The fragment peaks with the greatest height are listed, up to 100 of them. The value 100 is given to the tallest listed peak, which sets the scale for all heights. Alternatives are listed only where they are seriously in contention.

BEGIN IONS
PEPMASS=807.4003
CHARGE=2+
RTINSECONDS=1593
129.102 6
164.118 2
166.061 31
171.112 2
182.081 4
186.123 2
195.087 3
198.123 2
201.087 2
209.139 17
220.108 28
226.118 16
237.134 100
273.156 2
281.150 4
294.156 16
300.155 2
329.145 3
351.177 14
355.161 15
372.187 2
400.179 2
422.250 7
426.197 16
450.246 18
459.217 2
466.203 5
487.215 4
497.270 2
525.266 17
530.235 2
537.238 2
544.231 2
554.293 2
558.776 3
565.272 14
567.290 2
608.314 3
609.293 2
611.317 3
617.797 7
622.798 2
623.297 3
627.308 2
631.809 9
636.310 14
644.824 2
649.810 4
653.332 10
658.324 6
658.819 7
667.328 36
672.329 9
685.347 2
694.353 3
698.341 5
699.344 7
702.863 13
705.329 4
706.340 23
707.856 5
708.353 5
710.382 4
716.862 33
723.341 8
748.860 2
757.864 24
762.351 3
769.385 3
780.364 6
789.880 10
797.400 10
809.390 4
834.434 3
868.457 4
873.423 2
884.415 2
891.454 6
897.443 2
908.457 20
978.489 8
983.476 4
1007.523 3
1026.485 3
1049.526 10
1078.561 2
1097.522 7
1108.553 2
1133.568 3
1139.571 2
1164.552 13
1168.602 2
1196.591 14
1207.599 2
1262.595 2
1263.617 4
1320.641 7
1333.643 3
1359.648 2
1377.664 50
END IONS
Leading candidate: VHGGVDASGKPQEAVY - 99%
Modified residues: none; Formula: C70H108N20O24; Precursor error: +0.9 ppm; Explained intensity: 71%; Bond coverage: 15 of 15; Protein: Ras GTPase-activating protein-binding protein 2 (G3BP2, Q9UN86); Location: 41-56; Organism: Homo sapiens; Measured neutral mass: 1612.786 Da; Order not shown by the fragments: none
Fragment assignments: y1 (182.081) | y2 (281.150) | y5 (609.293) | y6 (706.340) | y7 (834.434) | y8 (891.454) | y9 (978.489) | y10 (1049.526) | y10^2+ (525.266) | y11 (1164.552) | y12 (1263.617) | y13 (1320.641) | y14 (1377.664) | y15^2+ (757.864) | b2 (237.134) | b3 (294.156) | b4 (351.177) | b5 (450.246) | b6 (565.272) | b7 (636.310) | b8 (723.341) | b9 (780.364) | b10 (908.457) | b12 (1133.568) | b12^2+ (567.290) | b13^2+ (631.809) | b14 (1333.643) | b14^2+ (667.328) | b15^2+ (716.862) | y14-H2O (1359.648) | y15-H2O^2+ (748.860) | b8-H2O (705.329) | b9-H2O (762.351) | b12-NH3^2+ (558.776) | b13-H2O^2+ (622.798) | b13-NH3^2+ (623.297) | b14-H2O^2+ (658.324) | b14-NH3^2+ (658.819) | b15-H2O^2+ (707.856) | b15-NH3^2+ (708.353) | a2 (209.139) | a5 (422.250) | a7 (608.314) | internal AV (171.112) | internal GK (186.123) | internal HG (195.087) | internal PQ-CO (198.123) | internal EA (201.087) | internal PQ (226.118) | internal SGK (273.156) | internal EAV (300.155) | internal QEA (329.145) | internal PQE (355.161) | internal PQEA (426.197)

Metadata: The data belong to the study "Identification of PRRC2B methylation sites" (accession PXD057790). Source organism: Homo sapiens. Sample details: strain: HEK 293T; extract: chymotrypsin digest. Peptides were generated by digestion with chymotrypsin. Spectra were recorded on Q Exactive using HCD fragmentation.